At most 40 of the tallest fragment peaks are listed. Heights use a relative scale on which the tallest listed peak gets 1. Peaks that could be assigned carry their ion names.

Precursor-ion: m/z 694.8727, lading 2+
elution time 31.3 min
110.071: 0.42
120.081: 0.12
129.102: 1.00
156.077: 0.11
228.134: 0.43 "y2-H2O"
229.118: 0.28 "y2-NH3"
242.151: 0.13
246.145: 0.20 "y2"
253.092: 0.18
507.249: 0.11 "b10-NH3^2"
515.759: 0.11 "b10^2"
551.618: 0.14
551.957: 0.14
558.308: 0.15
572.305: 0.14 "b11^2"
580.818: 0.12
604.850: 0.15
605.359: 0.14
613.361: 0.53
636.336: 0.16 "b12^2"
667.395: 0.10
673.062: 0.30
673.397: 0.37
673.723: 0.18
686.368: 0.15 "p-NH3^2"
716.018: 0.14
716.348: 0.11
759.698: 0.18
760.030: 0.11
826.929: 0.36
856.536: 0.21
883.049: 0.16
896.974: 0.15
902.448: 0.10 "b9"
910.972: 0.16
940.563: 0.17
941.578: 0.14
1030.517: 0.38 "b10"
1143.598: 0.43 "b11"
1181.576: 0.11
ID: KSLDKDGTGQIQV, probable
Modifications: none
Molecular formula: C58H101N17O22
Monoisotopic mass: 1387.7307 Da
Share of listed intensity explained: 28%
Cleavages seen: 4 of 12
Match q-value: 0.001
Protein's organism: Homo sapiens
Precursor neutral mass: 1387.731 Da

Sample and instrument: Organisms in this study: Escherichia coli and Homo sapiens. Recorded for this sample: strain: A549; material: cells. Keep in mind that nobody digested this sample with a protease before measuring it. Mass spectrometer: Orbitrap Exploris 480. Fragmentation method: HCD.